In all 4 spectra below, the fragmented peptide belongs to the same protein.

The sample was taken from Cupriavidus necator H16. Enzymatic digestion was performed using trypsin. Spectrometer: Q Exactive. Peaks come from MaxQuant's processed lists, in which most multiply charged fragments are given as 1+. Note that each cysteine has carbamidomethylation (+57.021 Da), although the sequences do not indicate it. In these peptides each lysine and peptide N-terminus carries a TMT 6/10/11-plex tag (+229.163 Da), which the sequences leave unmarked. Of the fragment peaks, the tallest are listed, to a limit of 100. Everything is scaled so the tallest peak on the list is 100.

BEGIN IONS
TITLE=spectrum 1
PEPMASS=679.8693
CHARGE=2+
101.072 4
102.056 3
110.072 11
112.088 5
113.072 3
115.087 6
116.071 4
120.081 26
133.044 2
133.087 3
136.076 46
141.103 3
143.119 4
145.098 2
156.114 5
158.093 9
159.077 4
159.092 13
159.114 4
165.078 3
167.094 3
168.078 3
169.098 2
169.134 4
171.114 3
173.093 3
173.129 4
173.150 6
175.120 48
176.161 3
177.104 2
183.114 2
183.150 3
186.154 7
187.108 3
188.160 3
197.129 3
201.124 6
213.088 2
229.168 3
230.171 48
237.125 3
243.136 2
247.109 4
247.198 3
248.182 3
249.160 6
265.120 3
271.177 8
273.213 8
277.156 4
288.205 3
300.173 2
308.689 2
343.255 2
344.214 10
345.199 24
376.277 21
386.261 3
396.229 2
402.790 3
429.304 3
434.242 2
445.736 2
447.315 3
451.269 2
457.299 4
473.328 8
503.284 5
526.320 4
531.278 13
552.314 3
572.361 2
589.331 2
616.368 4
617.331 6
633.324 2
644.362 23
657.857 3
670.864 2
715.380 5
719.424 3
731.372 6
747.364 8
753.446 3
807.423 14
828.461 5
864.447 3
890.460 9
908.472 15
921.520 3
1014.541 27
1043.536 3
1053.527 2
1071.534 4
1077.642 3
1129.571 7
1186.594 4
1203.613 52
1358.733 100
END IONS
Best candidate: DWLYTYLR (0.99)
Identified fragments:
112.088 → imm(R-NH3)
136.076 → imm(Y)
158.093 → y1-NH3+
159.092 → imm(W)
175.120 → y1+
230.171 → whole tag
271.177 → y2-NH3+
288.205 → y2+
345.199 → b1+
434.242 → y3-NH3+
451.269 → y3+
503.284 → a2+
531.278 → b2+
552.314 → y4+
616.368 → a3+
644.362 → b3+
670.864 → parent-H2O++
715.380 → y5+
807.423 → b4+
828.461 → y6+
890.460 → b5-H2O+
908.472 → b5+
1014.541 → y7+
1043.536 → a6+
1053.527 → b6-H2O+
1071.534 → b6+
1358.733 → parent+

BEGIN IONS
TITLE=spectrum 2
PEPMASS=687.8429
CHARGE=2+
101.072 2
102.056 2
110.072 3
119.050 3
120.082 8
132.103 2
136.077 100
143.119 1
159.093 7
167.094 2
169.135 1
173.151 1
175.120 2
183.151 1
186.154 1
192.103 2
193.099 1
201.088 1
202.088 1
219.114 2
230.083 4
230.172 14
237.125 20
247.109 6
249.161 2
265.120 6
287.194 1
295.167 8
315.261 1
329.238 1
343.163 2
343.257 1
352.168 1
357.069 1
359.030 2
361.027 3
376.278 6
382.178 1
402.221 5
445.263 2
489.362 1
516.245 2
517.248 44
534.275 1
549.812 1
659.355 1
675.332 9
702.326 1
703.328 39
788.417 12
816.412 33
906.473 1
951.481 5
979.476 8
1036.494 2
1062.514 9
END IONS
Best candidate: GDDWLYTYL (0.99)
Identified fragments:
132.103 → y1+
136.077 → imm(Y)
159.093 → imm(W)
230.172 → whole tag
237.125 → internal YT-CO
247.109 → internal YT-H2O
265.120 → internal YT
287.194 → b1+
295.167 → y2+
402.221 → b2+
517.248 → b3+
675.332 → a4+
703.328 → b4+
788.417 → a5+
816.412 → b5+
951.481 → a6+
979.476 → b6+
1062.514 → b7-H2O+

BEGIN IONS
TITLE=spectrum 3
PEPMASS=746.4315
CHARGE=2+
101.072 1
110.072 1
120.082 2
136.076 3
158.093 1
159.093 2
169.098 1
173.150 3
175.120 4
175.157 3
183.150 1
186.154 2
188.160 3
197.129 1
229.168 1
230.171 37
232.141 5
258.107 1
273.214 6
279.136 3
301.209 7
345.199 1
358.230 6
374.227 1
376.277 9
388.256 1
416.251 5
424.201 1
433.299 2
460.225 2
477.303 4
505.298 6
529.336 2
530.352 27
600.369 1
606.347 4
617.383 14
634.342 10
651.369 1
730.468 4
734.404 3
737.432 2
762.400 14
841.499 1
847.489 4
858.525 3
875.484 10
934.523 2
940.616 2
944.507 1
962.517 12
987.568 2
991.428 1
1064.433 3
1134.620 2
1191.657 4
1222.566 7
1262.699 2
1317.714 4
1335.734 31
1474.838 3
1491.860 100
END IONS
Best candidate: AGFEQLSPGK (0.99)
Identified fragments:
101.072 → imm(Q)
120.082 → imm(F)
230.171 → whole tag
273.214 → a1+
301.209 → b1+
358.230 → b2+
376.277 → y1+
433.299 → y2+
477.303 → a3+
505.298 → b3+
530.352 → y3+
606.347 → a4+
617.383 → y4+
634.342 → b4+
730.468 → y5+
734.404 → a5+
737.432 → parent-H2O++
762.400 → b5+
841.499 → y6-NH3+
847.489 → a6+
858.525 → y6+
875.484 → b6+
934.523 → a7+
944.507 → b7-H2O+
962.517 → b7+
987.568 → y7+
1191.657 → y9+
1491.860 → parent+

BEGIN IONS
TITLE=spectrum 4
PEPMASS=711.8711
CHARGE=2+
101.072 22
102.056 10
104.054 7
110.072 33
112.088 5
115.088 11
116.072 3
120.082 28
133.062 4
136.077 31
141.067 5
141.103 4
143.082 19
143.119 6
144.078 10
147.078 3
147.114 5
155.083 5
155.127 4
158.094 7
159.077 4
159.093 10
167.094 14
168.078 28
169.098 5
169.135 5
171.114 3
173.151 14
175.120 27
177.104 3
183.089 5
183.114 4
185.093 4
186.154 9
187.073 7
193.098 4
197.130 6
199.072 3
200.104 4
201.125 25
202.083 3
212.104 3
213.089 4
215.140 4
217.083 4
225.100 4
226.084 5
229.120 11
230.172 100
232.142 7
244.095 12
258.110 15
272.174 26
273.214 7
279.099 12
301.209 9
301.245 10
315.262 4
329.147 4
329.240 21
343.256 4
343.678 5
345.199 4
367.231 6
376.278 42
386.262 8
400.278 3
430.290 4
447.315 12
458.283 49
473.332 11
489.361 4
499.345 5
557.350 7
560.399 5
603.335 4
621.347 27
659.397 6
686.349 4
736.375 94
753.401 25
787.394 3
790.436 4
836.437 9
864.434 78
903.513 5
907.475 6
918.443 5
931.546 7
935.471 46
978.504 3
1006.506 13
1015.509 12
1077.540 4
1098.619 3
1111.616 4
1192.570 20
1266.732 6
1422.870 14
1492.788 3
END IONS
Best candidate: VEYDQAAADLV (0.99)
Identified fragments:
101.072 → imm(Q)
102.056 → imm(E)
136.077 → imm(Y)
230.172 → whole tag
258.110 → internal AAD
301.245 → a1+
329.147 → internal AAAD
329.240 → b1+
430.290 → a2+
458.283 → b2+
603.335 → b3-H2O+
621.347 → b3+
736.375 → b4+
836.437 → a5+
864.434 → b5+
907.475 → a6+
918.443 → b6-NH3+
935.471 → b6+
1006.506 → b7+
1077.540 → b8+
1192.570 → b9+

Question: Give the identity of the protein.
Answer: Cytochrome c1 (qcrC, Q0K6A7).

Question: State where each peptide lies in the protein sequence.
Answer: GDDWLYTYL (120-128), DWLYTYLR (122-129), AGFEQLSPGK (180-189), VEYDQAAADLV (193-203).

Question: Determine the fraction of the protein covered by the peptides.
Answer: Coverage by residue: 31 of 247 (13%).